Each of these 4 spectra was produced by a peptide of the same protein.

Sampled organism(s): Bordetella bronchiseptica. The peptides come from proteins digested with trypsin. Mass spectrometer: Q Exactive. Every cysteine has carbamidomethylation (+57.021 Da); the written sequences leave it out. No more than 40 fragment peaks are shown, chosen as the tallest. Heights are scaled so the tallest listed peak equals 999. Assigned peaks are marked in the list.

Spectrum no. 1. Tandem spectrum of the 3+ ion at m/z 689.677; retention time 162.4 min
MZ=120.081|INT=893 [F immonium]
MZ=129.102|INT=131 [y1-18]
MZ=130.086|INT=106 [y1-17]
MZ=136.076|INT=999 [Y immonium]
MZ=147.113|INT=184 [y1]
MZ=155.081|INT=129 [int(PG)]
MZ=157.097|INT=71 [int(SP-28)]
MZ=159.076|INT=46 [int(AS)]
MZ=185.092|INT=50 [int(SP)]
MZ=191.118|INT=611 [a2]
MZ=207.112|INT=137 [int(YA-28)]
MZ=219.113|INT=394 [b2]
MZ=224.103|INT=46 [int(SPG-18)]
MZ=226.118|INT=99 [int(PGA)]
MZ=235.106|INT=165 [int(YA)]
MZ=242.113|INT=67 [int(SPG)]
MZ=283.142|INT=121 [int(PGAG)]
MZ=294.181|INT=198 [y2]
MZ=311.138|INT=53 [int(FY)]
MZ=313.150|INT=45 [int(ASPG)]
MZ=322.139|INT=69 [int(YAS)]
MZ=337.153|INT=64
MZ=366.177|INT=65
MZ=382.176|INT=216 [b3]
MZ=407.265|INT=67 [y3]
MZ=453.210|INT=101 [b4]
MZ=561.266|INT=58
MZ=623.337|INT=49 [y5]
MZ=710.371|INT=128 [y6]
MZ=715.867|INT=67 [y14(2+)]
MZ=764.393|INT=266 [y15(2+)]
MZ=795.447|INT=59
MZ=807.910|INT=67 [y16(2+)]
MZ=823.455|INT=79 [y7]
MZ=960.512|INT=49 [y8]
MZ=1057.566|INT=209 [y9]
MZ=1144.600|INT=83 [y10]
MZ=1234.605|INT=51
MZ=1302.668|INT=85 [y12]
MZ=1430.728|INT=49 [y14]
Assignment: AFYASPGAGTSPHLSSELFK [confident, 99%]

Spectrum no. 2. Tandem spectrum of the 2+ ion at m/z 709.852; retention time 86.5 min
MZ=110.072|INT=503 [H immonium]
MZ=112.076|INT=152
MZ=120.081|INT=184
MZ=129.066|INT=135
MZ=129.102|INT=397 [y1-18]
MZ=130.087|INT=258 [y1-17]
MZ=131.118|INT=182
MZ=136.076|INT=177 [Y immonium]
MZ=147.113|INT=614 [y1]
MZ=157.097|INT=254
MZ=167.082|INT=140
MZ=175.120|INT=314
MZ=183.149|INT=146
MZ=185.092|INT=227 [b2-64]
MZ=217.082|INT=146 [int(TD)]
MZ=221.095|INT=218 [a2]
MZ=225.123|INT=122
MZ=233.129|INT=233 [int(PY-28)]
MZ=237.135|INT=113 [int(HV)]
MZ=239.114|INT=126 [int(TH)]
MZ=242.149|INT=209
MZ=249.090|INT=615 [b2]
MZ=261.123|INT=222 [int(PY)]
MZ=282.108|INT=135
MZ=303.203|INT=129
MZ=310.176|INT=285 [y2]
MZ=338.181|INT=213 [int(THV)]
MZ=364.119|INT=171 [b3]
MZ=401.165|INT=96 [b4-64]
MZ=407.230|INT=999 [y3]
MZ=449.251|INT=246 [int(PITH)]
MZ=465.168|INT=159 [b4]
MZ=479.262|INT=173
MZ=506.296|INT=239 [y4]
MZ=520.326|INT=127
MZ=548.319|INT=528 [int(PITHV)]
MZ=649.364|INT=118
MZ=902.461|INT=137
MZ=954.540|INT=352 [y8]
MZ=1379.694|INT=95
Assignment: M[Oxidation]TDTPITHVPYK [confident, 99%]

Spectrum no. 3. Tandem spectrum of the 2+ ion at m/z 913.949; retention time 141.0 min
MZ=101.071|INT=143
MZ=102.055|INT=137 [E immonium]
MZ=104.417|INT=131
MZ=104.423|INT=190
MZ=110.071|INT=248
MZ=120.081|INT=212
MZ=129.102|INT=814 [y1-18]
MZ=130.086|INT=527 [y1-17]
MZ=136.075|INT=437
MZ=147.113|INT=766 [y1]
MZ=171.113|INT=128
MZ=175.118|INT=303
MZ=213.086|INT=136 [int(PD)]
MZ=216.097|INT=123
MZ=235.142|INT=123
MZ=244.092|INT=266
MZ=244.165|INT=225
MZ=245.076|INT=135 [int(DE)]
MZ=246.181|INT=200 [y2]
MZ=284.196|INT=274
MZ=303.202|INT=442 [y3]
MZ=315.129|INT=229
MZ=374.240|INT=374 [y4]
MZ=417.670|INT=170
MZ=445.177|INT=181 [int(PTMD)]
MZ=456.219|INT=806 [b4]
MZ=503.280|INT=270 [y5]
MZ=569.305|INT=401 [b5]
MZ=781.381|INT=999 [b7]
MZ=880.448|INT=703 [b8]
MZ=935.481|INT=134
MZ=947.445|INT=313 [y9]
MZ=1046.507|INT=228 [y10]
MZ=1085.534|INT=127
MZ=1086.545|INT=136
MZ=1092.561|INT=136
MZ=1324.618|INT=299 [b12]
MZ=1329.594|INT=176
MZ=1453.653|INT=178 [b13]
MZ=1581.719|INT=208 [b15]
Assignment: RSPDLPDVPTMDEAGVK [confident, 99%]

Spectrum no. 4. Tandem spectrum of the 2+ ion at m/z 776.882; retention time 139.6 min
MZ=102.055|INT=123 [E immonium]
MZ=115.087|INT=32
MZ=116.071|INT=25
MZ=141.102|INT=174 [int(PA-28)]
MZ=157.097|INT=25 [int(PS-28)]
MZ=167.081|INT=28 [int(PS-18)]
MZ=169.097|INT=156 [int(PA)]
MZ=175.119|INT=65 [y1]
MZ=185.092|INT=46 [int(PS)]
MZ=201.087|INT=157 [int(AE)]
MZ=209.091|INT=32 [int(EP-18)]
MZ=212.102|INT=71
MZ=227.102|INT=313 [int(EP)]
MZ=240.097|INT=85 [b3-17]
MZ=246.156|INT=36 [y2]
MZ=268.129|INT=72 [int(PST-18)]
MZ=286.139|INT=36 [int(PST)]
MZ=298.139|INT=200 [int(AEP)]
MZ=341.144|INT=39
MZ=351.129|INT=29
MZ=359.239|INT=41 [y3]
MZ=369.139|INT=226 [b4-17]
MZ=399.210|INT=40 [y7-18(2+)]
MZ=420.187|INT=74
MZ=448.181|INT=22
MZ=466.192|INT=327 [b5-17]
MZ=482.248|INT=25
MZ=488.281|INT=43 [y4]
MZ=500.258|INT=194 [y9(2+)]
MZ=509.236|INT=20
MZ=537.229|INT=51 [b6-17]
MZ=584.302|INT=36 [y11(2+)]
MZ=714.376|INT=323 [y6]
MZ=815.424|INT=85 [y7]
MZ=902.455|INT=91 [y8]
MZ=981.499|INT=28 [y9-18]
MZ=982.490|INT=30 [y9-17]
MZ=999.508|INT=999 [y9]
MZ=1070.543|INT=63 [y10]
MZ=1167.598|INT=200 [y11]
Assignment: QGAEPAPSTPEELAR [confident, 99%]

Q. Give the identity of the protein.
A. Tripartite tricarboxylate transporter family receptor (L490_0923, A0ABR4RGP8).

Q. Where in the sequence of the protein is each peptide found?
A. AFYASPGAGTSPHLSSELFK (159-178), MTDTPITHVPYK (180-191), RSPDLPDVPTMDEAGVK (234-250), QGAEPAPSTPEELAR (294-308).

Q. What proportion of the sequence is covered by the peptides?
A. They account for 64 of the protein's 329 residues (19%).